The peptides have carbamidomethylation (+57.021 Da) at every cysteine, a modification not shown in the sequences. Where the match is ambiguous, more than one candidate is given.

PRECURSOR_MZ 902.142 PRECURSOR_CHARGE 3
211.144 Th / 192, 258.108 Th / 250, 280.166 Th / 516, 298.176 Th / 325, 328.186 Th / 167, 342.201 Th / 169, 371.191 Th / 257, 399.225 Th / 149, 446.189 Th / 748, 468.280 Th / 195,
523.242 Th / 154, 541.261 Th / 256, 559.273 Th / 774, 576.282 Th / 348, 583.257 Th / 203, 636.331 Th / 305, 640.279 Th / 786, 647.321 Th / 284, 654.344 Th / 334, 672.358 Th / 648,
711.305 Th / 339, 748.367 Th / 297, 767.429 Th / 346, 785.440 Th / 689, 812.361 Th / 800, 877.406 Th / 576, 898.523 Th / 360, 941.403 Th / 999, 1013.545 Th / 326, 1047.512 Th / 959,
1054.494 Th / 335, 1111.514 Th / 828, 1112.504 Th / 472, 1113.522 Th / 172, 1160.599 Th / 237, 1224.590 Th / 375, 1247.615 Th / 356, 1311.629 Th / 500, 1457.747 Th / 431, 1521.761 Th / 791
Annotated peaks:
- 211.144: int. PL
- 258.108: int. QE
- 280.166: int. PLS-H2O
- 298.176: int. PLS
- 328.186: int. LDV
- 342.201: int. LLD
- 371.191: int. QEI
- 399.225: int. LDVA
- 446.189: b4
- 468.280: int. PLSLG
- 541.261: b5-H2O
- 559.273: b5
- 576.282: y6-CH4SO
- 583.257: y5
- 640.279: y6
- 647.321: y13-H2O^2
- 654.344: b6-H2O
- 672.358: b6
- 711.305: y7
- 748.367: y8-CH4SO
- 767.429: b7-H2O
- 785.440: b7
- 812.361: y8
- 877.406: y9-CH4SO
- 898.523: b8
- 941.403: y9
- 1013.545: b9
- 1047.512: y11-CH4SO
- 1054.494: y10
- 1111.514: y11
- 1160.599: y12-CH4SO
- 1224.590: y12
- 1311.629: y13
- 1521.761: y15
Ranking:
- STQEILLLDVAPLSLGIETAGGMM(ox)TK (0.55)
- STQEILLLDVAPLSLGIETAGGM(ox)MTK (0.45)
Same sequence; the site is what is uncertain.
Protein: Hsp70-like protein (BJF96_g302, A0A2J8E5I6)
Location: 389-414

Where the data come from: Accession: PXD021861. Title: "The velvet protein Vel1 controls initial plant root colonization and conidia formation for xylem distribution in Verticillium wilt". The origin of the sample is Verticillium dahliae JR2. Recorded for this sample: strain: JR2; material: mycelium; medium: potato dextrose medium; time: 72 h growth; extract: GFP-Trap affinity pull-down. Digestion enzyme: trypsin. Recorded on Q Exactive HF. The peak lists were processed by MaxQuant, which moves fragments of known charge to their 1+ m/z.